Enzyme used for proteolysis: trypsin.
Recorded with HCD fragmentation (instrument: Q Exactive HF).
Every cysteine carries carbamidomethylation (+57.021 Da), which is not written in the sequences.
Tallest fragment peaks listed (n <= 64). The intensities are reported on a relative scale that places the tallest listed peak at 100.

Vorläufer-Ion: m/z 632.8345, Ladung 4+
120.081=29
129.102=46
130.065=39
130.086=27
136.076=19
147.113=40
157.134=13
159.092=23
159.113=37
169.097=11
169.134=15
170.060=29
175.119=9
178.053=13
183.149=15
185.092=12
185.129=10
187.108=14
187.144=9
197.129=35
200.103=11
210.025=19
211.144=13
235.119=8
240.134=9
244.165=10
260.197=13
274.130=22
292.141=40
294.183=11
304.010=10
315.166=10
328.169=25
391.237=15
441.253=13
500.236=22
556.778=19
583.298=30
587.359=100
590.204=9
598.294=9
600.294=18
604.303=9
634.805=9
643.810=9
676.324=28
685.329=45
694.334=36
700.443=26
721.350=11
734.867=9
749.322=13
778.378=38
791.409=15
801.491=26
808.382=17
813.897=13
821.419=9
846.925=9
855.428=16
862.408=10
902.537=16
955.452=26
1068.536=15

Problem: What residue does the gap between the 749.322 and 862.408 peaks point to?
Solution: The peaks are 113.086 apart, matching leucine or isoleucine (L/I) with residue mass 113.084.

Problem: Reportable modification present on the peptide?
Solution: No, none to report.

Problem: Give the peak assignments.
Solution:
  129.102 y1-18
  130.086 y1-17
  147.113 y1
  169.097 PA internal
  169.134 PV-28 internal
  183.149 LP-28 internal
  197.129 PV internal
  211.144 LP internal
  235.119 PH internal
  240.134 PAA internal
  260.197 y2
  292.141 b3
  294.183 y5(2+)
  328.169 PVM internal
  391.237 y3
  441.253 LPVM internal
  500.236 b10(2+)
  556.778 b11(2+)
  587.359 y5
  600.294 b12(2+)
  634.805 b13-18(2+)
  643.810 b13(2+)
  685.329 b14-18(2+)
  694.334 b14(2+)
  700.443 y6
  749.322 b8
  778.378 b16(2+)
  801.491 y7
  813.897 b17(2+)
  862.408 b9
  902.537 y8

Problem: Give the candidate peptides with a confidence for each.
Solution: GPHPGTSDLHISSTPAATTLPVMIK
Probability correct: 99%
Next best: nothing close

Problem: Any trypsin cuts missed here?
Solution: No missed cleavages.

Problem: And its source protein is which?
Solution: Proline and serine-rich protein 1 (PROSER1, Q86XN7), residues 584 to 608.

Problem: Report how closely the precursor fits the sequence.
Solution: Compared with the calculated m/z (632.8349), the error amounts to -0.6 ppm.

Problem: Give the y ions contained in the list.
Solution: y1, y2, y3, y5, y6, y7 and y8.